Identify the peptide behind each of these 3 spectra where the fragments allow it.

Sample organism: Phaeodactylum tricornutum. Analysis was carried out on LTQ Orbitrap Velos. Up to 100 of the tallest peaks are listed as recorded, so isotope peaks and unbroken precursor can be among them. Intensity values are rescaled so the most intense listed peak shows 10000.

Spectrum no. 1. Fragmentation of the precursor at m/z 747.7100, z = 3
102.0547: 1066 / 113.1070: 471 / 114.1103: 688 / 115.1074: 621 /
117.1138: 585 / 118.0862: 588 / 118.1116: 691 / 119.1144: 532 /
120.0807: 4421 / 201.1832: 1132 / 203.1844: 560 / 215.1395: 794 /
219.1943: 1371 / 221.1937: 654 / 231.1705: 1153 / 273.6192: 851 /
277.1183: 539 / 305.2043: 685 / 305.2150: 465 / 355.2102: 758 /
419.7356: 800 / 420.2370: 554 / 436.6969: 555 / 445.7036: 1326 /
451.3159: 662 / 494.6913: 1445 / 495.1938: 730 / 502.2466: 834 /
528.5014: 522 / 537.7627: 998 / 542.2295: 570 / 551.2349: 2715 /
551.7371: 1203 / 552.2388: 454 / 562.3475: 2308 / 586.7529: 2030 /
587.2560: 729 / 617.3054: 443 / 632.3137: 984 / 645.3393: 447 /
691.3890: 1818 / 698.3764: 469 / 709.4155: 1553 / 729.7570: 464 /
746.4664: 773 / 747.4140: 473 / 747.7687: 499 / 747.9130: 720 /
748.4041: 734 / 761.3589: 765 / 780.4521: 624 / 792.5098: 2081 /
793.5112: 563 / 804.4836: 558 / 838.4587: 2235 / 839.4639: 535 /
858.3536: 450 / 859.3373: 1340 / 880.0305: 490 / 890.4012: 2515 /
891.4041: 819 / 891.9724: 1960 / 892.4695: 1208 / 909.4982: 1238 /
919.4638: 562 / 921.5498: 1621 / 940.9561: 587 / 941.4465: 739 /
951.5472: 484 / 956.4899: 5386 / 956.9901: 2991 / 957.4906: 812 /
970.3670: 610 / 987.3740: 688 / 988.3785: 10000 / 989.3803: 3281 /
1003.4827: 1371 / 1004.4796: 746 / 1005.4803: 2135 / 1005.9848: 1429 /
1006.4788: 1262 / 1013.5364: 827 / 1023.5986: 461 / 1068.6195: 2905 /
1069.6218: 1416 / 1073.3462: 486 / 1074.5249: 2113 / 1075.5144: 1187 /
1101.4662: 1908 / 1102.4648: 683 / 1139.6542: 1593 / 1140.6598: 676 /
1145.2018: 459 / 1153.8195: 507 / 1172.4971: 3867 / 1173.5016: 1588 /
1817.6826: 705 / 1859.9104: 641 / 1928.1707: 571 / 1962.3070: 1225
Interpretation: (+304.21)-S(+79.97)EEEELAFEK(+304.21)ELV via the M+1 peak
Confidence in the match: almost certain
Next best: none
Modified residues: an iTRAQ 8-plex tag on the N-terminus, phosphorylation on S1 and an iTRAQ 8-plex tag on K10
Measured neutral mass: 2240.108 Da (M+1 peak)
Order not fixed by the main ion series: S1-E4, L12-V13
Interpreted peaks: 102.0547 imm E, 113.1070 reporter ion, 114.1103 reporter ion, 115.1074 reporter ion, 117.1138 reporter ion, 118.1116 reporter ion, 119.1144 reporter ion, 231.1705 y2, 277.1183 int. FE, 305.2150 intact tag, 562.3475 int. EK(+304.21), 632.3137 b3-H3PO4, 691.3890 y9(2+), 709.4155 int. FEK(+304.21), 761.3589 b4-H3PO4, 780.4521 int. AFEK(+304.21), 792.5098 y4, 793.5112 y4 M+1, 804.4836 int. EK(+304.21)EL, 838.4587 int. FEK(+304.21)E, 839.4639 int. FEK(+304.21)E M+1, 859.3373 b4, 890.4012 b5-H3PO4, 891.4041 b5-H3PO4 M+1, 891.9724 b10-H3PO4(2+), 892.4695 b10-H3PO4(2+) M+1, 921.5498 y5, 940.9561 b10(2+), 941.4465 b10(2+) M+1, 956.4899 b11-H3PO4(2+), 956.9901 b11-H3PO4(2+) M+1, 957.4906 b11-H3PO4(2+) M+2, 970.3670 b5-H2O, 988.3785 b5, 989.3803 b5 M+1, 1003.4827 b6-H3PO4, 1004.4796 b6-H3PO4 M+1, 1005.4803 b11(2+), 1005.9848 b11(2+) M+1, 1006.4788 b11(2+) M+2, 1068.6195 y6, 1069.6218 y6 M+1, 1074.5249 b7-H3PO4, 1075.5144 b7-H3PO4 M+1, 1101.4662 b6, 1102.4648 b6 M+1, 1139.6542 y7, 1140.6598 y7 M+1, 1172.4971 b7, 1173.5016 b7 M+1

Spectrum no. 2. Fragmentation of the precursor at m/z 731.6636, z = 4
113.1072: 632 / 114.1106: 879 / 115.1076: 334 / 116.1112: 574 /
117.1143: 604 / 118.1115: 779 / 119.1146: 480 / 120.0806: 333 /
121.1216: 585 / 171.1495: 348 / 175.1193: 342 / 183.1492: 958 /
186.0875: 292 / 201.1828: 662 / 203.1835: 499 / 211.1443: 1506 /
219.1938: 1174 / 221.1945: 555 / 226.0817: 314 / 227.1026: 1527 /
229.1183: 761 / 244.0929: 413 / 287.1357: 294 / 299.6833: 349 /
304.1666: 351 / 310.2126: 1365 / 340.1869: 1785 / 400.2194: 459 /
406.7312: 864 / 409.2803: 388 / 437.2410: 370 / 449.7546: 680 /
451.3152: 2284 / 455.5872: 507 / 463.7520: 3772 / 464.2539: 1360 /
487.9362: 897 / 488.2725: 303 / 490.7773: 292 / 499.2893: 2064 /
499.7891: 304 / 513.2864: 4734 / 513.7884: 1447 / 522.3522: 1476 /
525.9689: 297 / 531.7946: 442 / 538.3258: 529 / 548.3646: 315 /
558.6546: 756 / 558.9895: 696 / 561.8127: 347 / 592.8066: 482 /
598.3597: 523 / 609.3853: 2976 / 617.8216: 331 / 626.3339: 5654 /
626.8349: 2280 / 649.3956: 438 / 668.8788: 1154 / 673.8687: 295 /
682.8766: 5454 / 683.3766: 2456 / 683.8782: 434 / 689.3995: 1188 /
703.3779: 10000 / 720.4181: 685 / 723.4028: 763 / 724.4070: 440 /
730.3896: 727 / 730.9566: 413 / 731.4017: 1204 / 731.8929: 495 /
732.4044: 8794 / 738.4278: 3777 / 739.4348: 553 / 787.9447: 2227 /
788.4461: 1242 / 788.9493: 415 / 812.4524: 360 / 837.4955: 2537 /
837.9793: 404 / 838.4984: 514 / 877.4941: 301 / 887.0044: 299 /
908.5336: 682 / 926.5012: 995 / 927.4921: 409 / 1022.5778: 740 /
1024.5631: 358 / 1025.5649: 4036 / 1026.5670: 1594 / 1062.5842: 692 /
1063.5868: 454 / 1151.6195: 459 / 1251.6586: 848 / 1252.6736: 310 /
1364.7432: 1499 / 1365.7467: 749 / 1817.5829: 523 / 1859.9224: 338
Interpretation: (+304.21)-GHVVDNVPEIPLVVENAVESAK(+304.21)
Confidence in the match: almost certain
Next best: none
Modified residues: an iTRAQ 8-plex tag on the N-terminus and an iTRAQ 8-plex tag on K22
Measured neutral mass: 2922.625 Da
Order not fixed by the main ion series: G1-H2, V4-D5, P11-L12
Interpreted peaks: 113.1072 reporter ion, 114.1106 reporter ion, 115.1076 reporter ion, 116.1112 reporter ion, 117.1143 reporter ion, 118.1115 reporter ion, 119.1146 reporter ion, 121.1216 reporter ion, 183.1492 int. IP-CO, 186.0875 int. NA, 211.1443 int. IP, 226.0817 int. EN-H2O, 227.1026 int. PE, 229.1183 int. VE, 244.0929 int. EN, 299.6833 b3(2+), 310.2126 int. PLV, 340.1869 int. PEI, 406.7312 b5(2+), 409.2803 int. PLVV, 437.2410 int. PEIP, 451.3152 y1, 463.7520 b6(2+), 464.2539 b6(2+) M+1, 499.2893 b2, 513.2864 b7(2+), 513.7884 b7(2+) M+1, 522.3522 y2, 538.3258 int. PLVVE, 561.8127 b8(2+), 598.3597 b3, 609.3853 y3, 617.8216 b9-NH3(2+), 626.3339 b9(2+), 626.8349 b9(2+) M+1, 649.3956 int. PEIPLV, 673.8687 b10-H2O(2+), 682.8766 b10(2+), 683.3766 b10(2+) M+1, 683.8782 b10(2+) M+2, 720.4181 y4-H2O, 723.4028 y11-NH3(2+), 738.4278 y4, 739.4348 y4 M+1, 787.9447 b12(2+), 788.4461 b12(2+) M+1, 788.9493 b12(2+) M+2, 812.4524 b5, 837.4955 y5, 838.4984 y5 M+1, 887.0044 b14(2+), 908.5336 y6, 926.5012 b6, 927.4921 b6 M+1, 1022.5778 y7, 1025.5649 b7, 1026.5670 b7 M+1, 1151.6195 y8, 1251.6586 b9, 1252.6736 b9 M+1, 1364.7432 b10, 1365.7467 b10 M+1

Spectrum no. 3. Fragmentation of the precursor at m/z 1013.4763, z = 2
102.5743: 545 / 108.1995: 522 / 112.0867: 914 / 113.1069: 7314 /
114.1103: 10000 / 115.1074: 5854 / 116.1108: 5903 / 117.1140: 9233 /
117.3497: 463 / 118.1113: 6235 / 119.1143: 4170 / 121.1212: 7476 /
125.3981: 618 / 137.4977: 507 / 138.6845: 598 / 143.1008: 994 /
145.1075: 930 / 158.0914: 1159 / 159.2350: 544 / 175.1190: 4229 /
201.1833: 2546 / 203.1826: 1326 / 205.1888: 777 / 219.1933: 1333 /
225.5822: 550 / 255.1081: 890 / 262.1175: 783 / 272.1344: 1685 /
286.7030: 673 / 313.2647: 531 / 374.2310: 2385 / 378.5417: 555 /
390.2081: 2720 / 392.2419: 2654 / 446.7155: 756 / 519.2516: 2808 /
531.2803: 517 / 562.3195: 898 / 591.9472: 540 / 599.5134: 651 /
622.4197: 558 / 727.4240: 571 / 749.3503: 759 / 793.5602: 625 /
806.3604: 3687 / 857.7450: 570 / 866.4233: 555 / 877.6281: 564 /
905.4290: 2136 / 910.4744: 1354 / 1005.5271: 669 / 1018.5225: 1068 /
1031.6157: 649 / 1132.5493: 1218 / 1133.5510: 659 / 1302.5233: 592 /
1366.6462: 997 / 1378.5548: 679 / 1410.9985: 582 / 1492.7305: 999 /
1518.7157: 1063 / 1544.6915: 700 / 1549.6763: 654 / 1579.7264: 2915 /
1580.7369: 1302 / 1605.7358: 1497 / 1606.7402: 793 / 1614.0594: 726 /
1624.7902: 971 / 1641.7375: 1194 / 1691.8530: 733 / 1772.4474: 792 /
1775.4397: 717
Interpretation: (+304.21)-STS(+79.97)SFNLVGTEETNR
Confidence in the match: more likely than not
Next best: (+304.21)-S(+79.97)TSSFNLVGTEETNR - less likely; (+304.21)-ST(+79.97)SSFNLVGTEETNR - less likely
Measured neutral mass: 2024.938 Da
Interpreted peaks, taking the likeliest candidate: 112.0867 imm R-NH3, 113.1069 reporter ion, 114.1103 reporter ion, 115.1074 reporter ion, 116.1108 reporter ion, 117.1140 reporter ion, 118.1113 reporter ion, 119.1143 reporter ion, 121.1212 reporter ion, 158.0914 y1-NH3, 175.1190 y1, 262.1175 int. FN, 272.1344 y2-NH3, 390.2081 y3, 392.2419 b1, 519.2516 y4, 562.3195 b3-H3PO4, 749.3503 y6, 806.3604 y7, 905.4290 y8, 910.4744 b6-H3PO4, 1018.5225 y9, 1132.5493 y10, 1133.5510 y10 M+1, 1366.6462 y12